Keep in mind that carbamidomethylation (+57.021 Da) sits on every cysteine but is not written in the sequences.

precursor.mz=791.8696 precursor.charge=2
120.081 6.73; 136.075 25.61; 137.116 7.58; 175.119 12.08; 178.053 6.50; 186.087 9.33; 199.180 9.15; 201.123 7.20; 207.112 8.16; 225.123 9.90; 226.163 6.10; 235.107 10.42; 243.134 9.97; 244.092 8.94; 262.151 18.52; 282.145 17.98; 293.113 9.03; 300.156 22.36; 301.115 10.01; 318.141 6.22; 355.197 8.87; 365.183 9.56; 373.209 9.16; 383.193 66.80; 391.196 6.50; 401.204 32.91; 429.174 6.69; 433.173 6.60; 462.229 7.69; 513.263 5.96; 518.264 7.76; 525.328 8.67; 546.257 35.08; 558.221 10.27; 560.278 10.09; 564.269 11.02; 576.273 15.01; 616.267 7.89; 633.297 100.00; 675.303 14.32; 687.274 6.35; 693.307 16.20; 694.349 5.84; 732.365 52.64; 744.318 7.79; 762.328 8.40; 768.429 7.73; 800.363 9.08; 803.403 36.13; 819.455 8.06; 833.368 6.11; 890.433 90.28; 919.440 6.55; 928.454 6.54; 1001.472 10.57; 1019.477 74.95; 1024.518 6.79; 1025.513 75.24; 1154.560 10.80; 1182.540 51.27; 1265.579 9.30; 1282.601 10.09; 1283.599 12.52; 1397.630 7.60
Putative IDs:
  ANDQEPCGWWLAK(+8) (high)
Chemical formula: C64[13C]6H99N17[15N]2O21S | Calculated monoisotopic mass: 1581.7126 Da | Mass error: +7.6 ppm | Protein's organism: Homo sapiens | Residues the ladder does not order: A1-N2, G8-W9, W10-L11, A12-K13
Explained peaks:
* 137.116 = y1-H2O
* 186.087 = b2
* 226.163 = y2
* 301.115 = b3
* 429.174 = b4
* 513.263 = y8^2
* 525.328 = y4
* 558.221 = b5
* 633.297 = y10-NH3^2
* 687.274 = internal PCGWW
* 768.429 = y6
* 928.454 = y7
* 1025.513 = y8
* 1154.560 = y9
* 1265.579 = y10-NH3
* 1282.601 = y10
* 1283.599 = y10 13C
* 1397.630 = y11

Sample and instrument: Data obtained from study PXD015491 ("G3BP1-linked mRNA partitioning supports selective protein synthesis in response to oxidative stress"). The biological material was derived from Homo sapiens. Sample conditions: strain: PC-3; material: cells; extract: streptavidin pull-down of APEX-biotinylated proteins; silac mix: light empty-vector APEX control and heavy APEX-G3BP1. Digestion enzyme: trypsin. Setup: Orbitrap Fusion Lumos, HCD.